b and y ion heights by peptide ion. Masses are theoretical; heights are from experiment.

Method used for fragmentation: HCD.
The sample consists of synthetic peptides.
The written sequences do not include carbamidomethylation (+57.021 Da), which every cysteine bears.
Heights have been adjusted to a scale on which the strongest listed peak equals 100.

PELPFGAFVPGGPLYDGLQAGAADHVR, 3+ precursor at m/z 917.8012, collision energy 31
(897.4501 m/z, 100) [y18++]
(227.1026 m/z, 67) [b2+]
(725.3689 m/z, 45) [y7+]
(796.4060 m/z, 43) [y8+]
(340.1867 m/z, 41) [b3+]
(958.5033 m/z, 40) [b9+]
(924.4646 m/z, 34) [y9+]
(411.2463 m/z, 24) [y3+]
(1094.5702 m/z, 22) [y11+]
(1209.5970 m/z, 22) [y12+]
(859.4349 m/z, 20) [b8+]
(712.3665 m/z, 15) [b7+]
(1793.8929 m/z, 13) [y18+]
(946.9843 m/z, 12) [y19++]
(597.3104 m/z, 11) [y5+]
(1206.6084 m/z, 11) [y24++]
(1169.5990 m/z, 11) [b12+]
(1372.6604 m/z, 11) [y13+]
(791.9023 m/z, 10) [y15++]
(526.2732 m/z, 8) [y4+]
(668.3475 m/z, 8) [y6+]
(175.1190 m/z, 7) [y1+]
(820.4130 m/z, 6) [y16++]
(547.7887 m/z, 5) [y11++]
(641.3293 m/z, 5) [b6+]
(686.8339 m/z, 4) [y13++]
(584.3079 m/z, 4) [b5+]
(1379.7358 m/z, 4) [b14+]
(1037.5487 m/z, 4) [y10+]
(1084.5479 m/z, 4) [y22++]
(398.7067 m/z, 4) [y8++]
(274.1874 m/z, 4) [y2+]
(1020.5185 m/z, 3) [y20++]
(363.1881 m/z, 3) [y7++]
(462.7359 m/z, 3) [y9++]
(437.2395 m/z, 3) [b4+]
(1582.7972 m/z, 3) [y15+]
(848.9237 m/z, 2) [y17++]
(605.3022 m/z, 2) [y12++]
(334.6774 m/z, 2) [y6++]
(519.2780 m/z, 2) [y10++]
(1056.0371 m/z, 1) [y21++]
(1485.7445 m/z, 1) [y14+]
(1696.8402 m/z, 1) [y17+]
(1112.5775 m/z, 1) [b11+]

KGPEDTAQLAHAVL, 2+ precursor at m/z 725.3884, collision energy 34
(1011.5106 m/z, 100) [b10+]
(574.7884 m/z, 98) [b11++]
(610.3069 m/z, 70) [b12++]
(827.3893 m/z, 24) [b8+]
(940.4734 m/z, 20) [b9+]
(659.8411 m/z, 16) [b13++]
(439.2664 m/z, 14) [y4+]
(470.7404 m/z, 10) [b9++]
(414.1983 m/z, 7) [b8++]
(699.3308 m/z, 7) [b7+]
(527.2460 m/z, 6) [b5+]
(1321.6747 m/z, 6) [y13+]
(506.2589 m/z, 5) [b10++]
(510.3035 m/z, 4) [y5+]
(1038.5579 m/z, 3) [y10+]
(412.2191 m/z, 3) [b4+]
(1148.5695 m/z, 3) [b11+]
(231.1703 m/z, 3) [y2+]
(628.2937 m/z, 2) [b6+]
(186.1237 m/z, 2) [b2+]
(822.4832 m/z, 2) [y8+]
(350.1690 m/z, 2) [b7++]
(632.8303 m/z, 2) [y12++]
(623.3875 m/z, 2) [y6+]
(1264.6532 m/z, 1) [y12+]
(751.4461 m/z, 1) [y7+]
(132.1019 m/z, 1) [y1+]
(1219.6066 m/z, 1) [b12+]

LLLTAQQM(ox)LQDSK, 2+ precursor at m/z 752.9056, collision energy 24
(227.1754 m/z, 100) [b2+]
(639.8215 m/z, 81) [y11++]
(1165.5518 m/z, 78) [y10+]
(1064.5040 m/z, 59) [y9+]
(993.4670 m/z, 51) [y8+]
(349.1718 m/z, 36) [y3+]
(865.4084 m/z, 34) [y7+]
(1278.6359 m/z, 34) [y11+]
(583.2795 m/z, 32) [y10++]
(340.2595 m/z, 30) [b3+]
(234.1448 m/z, 26) [y2+]
(737.3498 m/z, 23) [y6+]
(477.2303 m/z, 22) [y4+]
(441.3072 m/z, 22) [b4+]
(590.3144 m/z, 18) [y5+]
(696.3636 m/z, 13) [y12++]
(512.3442 m/z, 11) [b5+]
(532.7557 m/z, 10) [y9++]
(640.4028 m/z, 8) [b6+]
(147.1128 m/z, 8) [y1+]
(1156.6394 m/z, 8) [b10+]
(1271.6664 m/z, 8) [b11+]
(1028.5809 m/z, 8) [b9+]
(497.2371 m/z, 7) [y8++]
(768.4614 m/z, 7) [b7+]
(915.4968 m/z, 6) [b8+]
(1358.6985 m/z, 3) [b12+]
(1391.7198 m/z, 1) [y12+]

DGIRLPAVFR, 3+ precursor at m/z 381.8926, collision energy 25
(421.2558 m/z, 100) [y3+]
(492.2929 m/z, 82) [y4+]
(322.1874 m/z, 68) [y2+]
(486.3111 m/z, 66) [y8++]
(555.3250 m/z, 64) [b5+]
(429.7690 m/z, 57) [y7++]
(514.8218 m/z, 52) [y9++]
(589.3456 m/z, 44) [y5+]
(442.2408 m/z, 37) [b4+]
(295.1765 m/z, 36) [y5++]
(723.4148 m/z, 30) [b7+]
(326.6925 m/z, 16) [b6++]
(175.1190 m/z, 15) [y1+]
(221.6241 m/z, 8) [b4++]
(278.1661 m/z, 8) [b5++]
(173.0557 m/z, 7) [b2+]
(211.1315 m/z, 6) [y3++]
(362.2110 m/z, 5) [b7++]
(702.4297 m/z, 3) [y6+]
(161.5973 m/z, 1) [y2++]
(286.1397 m/z, 1) [b3+]
(822.4832 m/z, 1) [b8+]

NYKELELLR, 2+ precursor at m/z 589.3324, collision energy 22
(450.7793 m/z, 100) [y7++]
(772.4564 m/z, 64) [y6+]
(532.3110 m/z, 48) [y8++]
(278.1135 m/z, 45) [b2+]
(900.5513 m/z, 43) [y7+]
(643.4138 m/z, 32) [y5+]
(535.2511 m/z, 19) [b4+]
(175.1190 m/z, 18) [y1+]
(530.3297 m/z, 18) [y4+]
(401.2871 m/z, 18) [y3+]
(406.2085 m/z, 11) [b3+]
(288.2030 m/z, 7) [y2+]
(777.3777 m/z, 7) [b6+]
(648.3351 m/z, 6) [b5+]
(1003.5459 m/z, 4) [b8+]
(890.4618 m/z, 3) [b7+]

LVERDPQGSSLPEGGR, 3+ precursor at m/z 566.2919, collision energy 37
(515.2573 m/z, 100) [y5+]
(742.8580 m/z, 23) [y14++]
(258.1323 m/z, 23) [y5++]
(289.1619 m/z, 21) [y3+]
(613.3304 m/z, 16) [b5+]
(859.4268 m/z, 15) [y9+]
(418.2045 m/z, 12) [y4+]
(715.3734 m/z, 11) [y7+]
(213.1598 m/z, 10) [b2+]
(792.3923 m/z, 9) [y15++]
(1069.5272 m/z, 8) [b10+]
(628.3413 m/z, 7) [y6+]
(175.1190 m/z, 6) [y1+]
(838.4418 m/z, 6) [b7+]
(802.4053 m/z, 5) [y8+]
(1084.5382 m/z, 5) [y11+]
(895.4632 m/z, 4) [b8+]
(678.3367 m/z, 4) [y13++]
(448.2352 m/z, 3) [b8++]
(710.3832 m/z, 2) [b6+]
(498.3035 m/z, 2) [b4+]
(419.7245 m/z, 2) [b7++]
(982.4952 m/z, 2) [b9+]
(1182.6113 m/z, 2) [b11+]
(307.1689 m/z, 1) [b5++]
(232.1404 m/z, 1) [y2+]
(542.7727 m/z, 1) [y11++]
(314.6743 m/z, 1) [y6++]
(987.4854 m/z, 1) [y10+]
(491.7513 m/z, 1) [b9++]
(535.2673 m/z, 1) [b10++]
(355.6952 m/z, 1) [b6++]
(401.7063 m/z, 1) [y8++]
(342.2024 m/z, 1) [b3+]

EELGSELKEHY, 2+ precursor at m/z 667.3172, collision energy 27
(962.4578 m/z, 100) [y8+]
(259.0925 m/z, 81) [b2+]
(538.2745 m/z, 80) [y9++]
(1075.5419 m/z, 51) [y9+]
(576.7802 m/z, 34) [b10++]
(905.4363 m/z, 31) [y7+]
(481.7325 m/z, 27) [y8++]
(689.3617 m/z, 27) [y5+]
(576.2776 m/z, 27) [y4+]
(319.1401 m/z, 26) [y2+]
(818.4043 m/z, 20) [y6+]
(602.7958 m/z, 14) [y10++]
(448.1827 m/z, 14) [y3+]
(1015.4942 m/z, 10) [b9+]
(372.1765 m/z, 8) [b3+]
(182.0812 m/z, 8) [y1+]
(453.2218 m/z, 7) [y7++]
(1152.5531 m/z, 4) [b10+]
(645.2726 m/z, 3) [b6+]
(516.2300 m/z, 3) [b5+]
(429.1980 m/z, 2) [b4+]
(409.7058 m/z, 2) [y6++]
(758.3567 m/z, 1) [b7+]

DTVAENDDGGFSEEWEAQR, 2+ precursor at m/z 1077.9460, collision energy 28
(1034.4537 m/z, 100) [y8+]
(689.3365 m/z, 85) [y5+]
(374.2146 m/z, 69) [y3+]
(503.2572 m/z, 63) [y4+]
(387.1874 m/z, 56) [b4+]
(1295.5651 m/z, 54) [y11+]
(818.3792 m/z, 52) [y6+]
(316.1503 m/z, 49) [b3+]
(175.1190 m/z, 46) [y1+]
(947.4218 m/z, 41) [y7+]
(1181.5222 m/z, 39) [y9+]
(217.0819 m/z, 35) [b2+]
(1238.5437 m/z, 34) [y10+]
(1410.5920 m/z, 31) [y12+]
(303.1775 m/z, 30) [y2+]
(516.2300 m/z, 21) [b5+]
(1639.6619 m/z, 18) [y14+]
(745.2999 m/z, 14) [b7+]

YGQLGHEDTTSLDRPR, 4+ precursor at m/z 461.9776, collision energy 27
(561.2799 m/z, 100) [y15+++]
(462.2347 m/z, 29) [b4+]
(499.5866 m/z, 24) [y13+++]
(461.8919 m/z, 20) [y12+++]
(692.3342 m/z, 19) [y12++]
(595.2940 m/z, 13) [y10++]
(748.8762 m/z, 11) [y13++]
(442.8847 m/z, 10) [y11+++]
(473.2592 m/z, 7) [y8++]
(221.0921 m/z, 6) [b2+]
(542.2728 m/z, 6) [y14+++]
(214.6400 m/z, 6) [y3++]
(530.7727 m/z, 6) [y9++]
(663.8235 m/z, 6) [y11++]
(349.1506 m/z, 3) [b3+]
(428.2728 m/z, 2) [y3+]
(422.7354 m/z, 1) [y7++]
(372.2116 m/z, 1) [y6++]
(272.1717 m/z, 1) [y2+]
(328.6612 m/z, 1) [b6++]
(175.1190 m/z, 1) [y1+]
(519.2562 m/z, 1) [b5+]
(328.6956 m/z, 1) [y5++]
(393.1825 m/z, 1) [b7++]
(785.3577 m/z, 1) [b7+]
(656.3151 m/z, 1) [b6+]
(945.5112 m/z, 1) [y8+]